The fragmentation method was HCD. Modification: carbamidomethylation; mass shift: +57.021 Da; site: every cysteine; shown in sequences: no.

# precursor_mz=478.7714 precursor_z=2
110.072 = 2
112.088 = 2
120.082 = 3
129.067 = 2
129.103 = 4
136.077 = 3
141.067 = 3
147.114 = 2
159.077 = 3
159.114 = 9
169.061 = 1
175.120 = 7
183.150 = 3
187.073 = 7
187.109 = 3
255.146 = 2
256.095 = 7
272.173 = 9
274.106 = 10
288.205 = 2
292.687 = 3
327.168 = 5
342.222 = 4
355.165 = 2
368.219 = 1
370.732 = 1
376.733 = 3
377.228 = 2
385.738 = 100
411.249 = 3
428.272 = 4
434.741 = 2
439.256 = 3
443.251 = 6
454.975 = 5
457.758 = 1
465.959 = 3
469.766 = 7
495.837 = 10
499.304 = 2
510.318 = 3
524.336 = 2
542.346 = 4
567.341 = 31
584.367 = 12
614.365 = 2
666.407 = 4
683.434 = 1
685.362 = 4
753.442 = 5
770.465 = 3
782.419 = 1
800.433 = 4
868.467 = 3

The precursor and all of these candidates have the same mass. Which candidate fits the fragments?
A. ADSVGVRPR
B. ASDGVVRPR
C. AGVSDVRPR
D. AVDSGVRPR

A = ADSVGVRPR. Matched b and y ions stand at 14 for A, 10 for B, 7 for C and 8 for D.

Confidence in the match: 99%
Assigned peaks:
| m/z | ion |
|---|---|
| 112.088 | R-NH3 immonium |
| 159.077 | a2 |
| 159.114 | int(SV-CO) |
| 169.061 | b2-H2O |
| 175.120 | y1 |
| 187.073 | b2 |
| 187.109 | int(SV) |
| 255.146 | y2-NH3 |
| 256.095 | b3-H2O |
| 272.173 | y2 |
| 274.106 | b3 |
| 292.687 | y5^2 |
| 342.222 | y6^2 |
| 355.165 | b4-H2O |
| 376.733 | y7-H2O^2 |
| 377.228 | y7-NH3^2 |
| 385.738 | y7^2 |
| 411.249 | y3-NH3 |
| 428.272 | y3 |
| 434.741 | y8-NH3^2 |
| 443.251 | y8^2 |
| 469.766 | prec-H2O^2 |
| 510.318 | y4-NH3 |
| 567.341 | y5-NH3 |
| 584.367 | y5 |
| 666.407 | y6-NH3 |
| 683.434 | y6 |
| 685.362 | b7 |
| 753.442 | y7-NH3 |
| 770.465 | y7 |
| 782.419 | b8 |
| 868.467 | y8-NH3 |